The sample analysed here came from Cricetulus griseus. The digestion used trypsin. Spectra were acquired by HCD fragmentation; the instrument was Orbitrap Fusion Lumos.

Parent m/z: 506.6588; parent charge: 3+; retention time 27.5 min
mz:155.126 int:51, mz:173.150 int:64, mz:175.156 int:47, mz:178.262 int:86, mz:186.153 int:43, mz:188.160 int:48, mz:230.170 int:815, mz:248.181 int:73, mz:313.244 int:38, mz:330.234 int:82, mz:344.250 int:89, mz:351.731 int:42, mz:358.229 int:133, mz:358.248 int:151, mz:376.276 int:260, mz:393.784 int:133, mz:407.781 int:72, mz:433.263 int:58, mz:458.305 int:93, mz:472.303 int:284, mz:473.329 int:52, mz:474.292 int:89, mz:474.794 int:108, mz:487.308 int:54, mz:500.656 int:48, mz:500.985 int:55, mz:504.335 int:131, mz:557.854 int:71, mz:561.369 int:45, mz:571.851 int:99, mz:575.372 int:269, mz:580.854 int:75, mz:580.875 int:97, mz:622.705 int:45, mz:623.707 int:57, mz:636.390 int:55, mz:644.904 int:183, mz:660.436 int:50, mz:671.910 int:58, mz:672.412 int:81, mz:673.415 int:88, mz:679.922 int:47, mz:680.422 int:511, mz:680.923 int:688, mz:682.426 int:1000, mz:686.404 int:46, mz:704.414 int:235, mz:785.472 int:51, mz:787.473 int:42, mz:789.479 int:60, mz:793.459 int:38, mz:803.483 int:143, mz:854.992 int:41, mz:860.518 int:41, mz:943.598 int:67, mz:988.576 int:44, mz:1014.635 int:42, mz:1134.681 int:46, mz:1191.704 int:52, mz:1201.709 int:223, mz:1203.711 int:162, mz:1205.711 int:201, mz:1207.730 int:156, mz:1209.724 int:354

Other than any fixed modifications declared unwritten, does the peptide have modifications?
Yes (a TMT 6/10/11-plex tag on the N-terminus, a TMT 6/10/11-plex tag on K2 and a TMT 6/10/11-plex tag on K7).

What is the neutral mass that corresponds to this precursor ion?
From (m/z − 1.00728) × 3 we get 1516.955 Da.

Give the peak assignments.
y(1)+ +K[+229.1629] = 376.276, y(2)+ +Q = 504.335, y(3)+ +A = 575.372, y(4)+ +E = 704.414, y(5)+ +V = 803.483, y(6)++ +K[+229.1629] = 580.875, b(1)+ +[+229.1629]-Q = 358.229, b(2)++ +K[+229.1629] = 358.248, b(3)++ +V = 407.781, b(4)+ +E = 943.598, b(4)++ = 472.303, b(5)+ +A = 1014.635, b(6)++ +Q = 571.851, y(2)-NH3+ = 487.308, y(4)-H2O+ = 686.404, y(5)-H2O+ = 785.472, a(1)+ = 330.234, precursor-H2O+++ = 500.656, precursor-NH3+++ = 500.985, whole tag = 230.170

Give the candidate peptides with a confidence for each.
[+229.1629]-QK[+229.1629]VEAQK[+229.1629], 99%

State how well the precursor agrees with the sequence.
The mass error is 0.0 ppm, as the calculated m/z is 506.6588.

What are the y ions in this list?
y1, y2, y3, y4, y5 and y6.